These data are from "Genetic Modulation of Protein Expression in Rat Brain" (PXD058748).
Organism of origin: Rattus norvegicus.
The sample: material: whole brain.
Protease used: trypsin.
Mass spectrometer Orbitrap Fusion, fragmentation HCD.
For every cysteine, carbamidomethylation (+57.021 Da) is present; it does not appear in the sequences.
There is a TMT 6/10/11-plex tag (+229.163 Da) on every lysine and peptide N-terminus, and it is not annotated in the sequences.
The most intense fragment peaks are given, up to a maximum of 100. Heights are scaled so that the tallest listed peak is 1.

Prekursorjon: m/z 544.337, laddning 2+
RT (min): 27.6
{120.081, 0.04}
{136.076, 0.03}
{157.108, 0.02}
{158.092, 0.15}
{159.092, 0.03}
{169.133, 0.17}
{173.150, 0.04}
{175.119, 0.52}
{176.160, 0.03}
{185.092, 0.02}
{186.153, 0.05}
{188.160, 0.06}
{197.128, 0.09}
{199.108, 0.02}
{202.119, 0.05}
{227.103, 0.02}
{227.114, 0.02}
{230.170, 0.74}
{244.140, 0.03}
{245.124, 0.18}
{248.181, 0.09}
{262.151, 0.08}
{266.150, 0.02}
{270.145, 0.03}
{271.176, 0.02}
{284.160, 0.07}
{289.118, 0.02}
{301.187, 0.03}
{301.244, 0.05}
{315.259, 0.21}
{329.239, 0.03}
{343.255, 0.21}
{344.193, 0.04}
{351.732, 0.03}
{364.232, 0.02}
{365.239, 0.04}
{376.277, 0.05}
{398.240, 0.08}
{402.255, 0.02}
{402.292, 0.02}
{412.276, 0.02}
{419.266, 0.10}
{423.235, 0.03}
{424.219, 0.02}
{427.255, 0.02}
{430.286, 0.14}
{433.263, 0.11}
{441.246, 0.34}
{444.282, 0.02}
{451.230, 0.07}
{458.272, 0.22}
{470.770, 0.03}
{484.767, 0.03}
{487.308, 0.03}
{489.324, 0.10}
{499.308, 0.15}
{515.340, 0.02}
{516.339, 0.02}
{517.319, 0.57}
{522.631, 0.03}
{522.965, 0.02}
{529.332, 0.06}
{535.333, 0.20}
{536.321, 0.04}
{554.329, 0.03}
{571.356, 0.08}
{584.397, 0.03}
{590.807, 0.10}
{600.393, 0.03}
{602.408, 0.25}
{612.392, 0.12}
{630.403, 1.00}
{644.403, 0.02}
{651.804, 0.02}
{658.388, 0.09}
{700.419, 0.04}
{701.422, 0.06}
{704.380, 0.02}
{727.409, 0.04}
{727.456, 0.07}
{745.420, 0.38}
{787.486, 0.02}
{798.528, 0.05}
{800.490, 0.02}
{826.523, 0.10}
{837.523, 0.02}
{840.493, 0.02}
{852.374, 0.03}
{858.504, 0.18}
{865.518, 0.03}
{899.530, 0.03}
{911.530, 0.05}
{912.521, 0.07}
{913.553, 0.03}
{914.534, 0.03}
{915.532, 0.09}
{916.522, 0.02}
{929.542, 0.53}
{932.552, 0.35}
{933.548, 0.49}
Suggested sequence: LSSLPVSR
Estimated probability: 0.99
Modifications: only the fixed ones | Elemental formula: C45[13C]4H87N12[15N]O14 | Monoisotopic mass: 1086.6600 Da | Intensity explained: 63% | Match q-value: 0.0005 | Precursor neutral mass: 1086.659 Da
Labelled peaks: y_1-H2O at 157.108; y_1-NH3 at 158.092; internal PV-CO at 169.133; y_1 at 175.119; internal PV at 197.128; cleaved tag at 230.170; y_2-H2O at 244.140; y_2-NH3 at 245.124; y_2 at 262.151; internal PVS-H2O at 266.150; internal PVS at 284.160; a_1 at 315.259; b_1 at 343.255; y_3-NH3 at 344.193; a_2 at 402.292; b_2-H2O at 412.276; b_2 at 430.286; y_4-NH3 at 441.246; y_4 at 458.272; a_3 at 489.324; b_3-H2O at 499.308; b_3 at 517.319; precursor-H2O 2+ at 535.333; y_5-NH3 at 554.329; y_5 at 571.356; a_4 at 602.408; b_4-H2O at 612.392; b_4 at 630.403; y_6 at 658.388; y_7-H2O at 727.409; b_5 at 727.456; y_7 at 745.420; a_6 at 798.528; b_6 at 826.523; b_7 at 913.553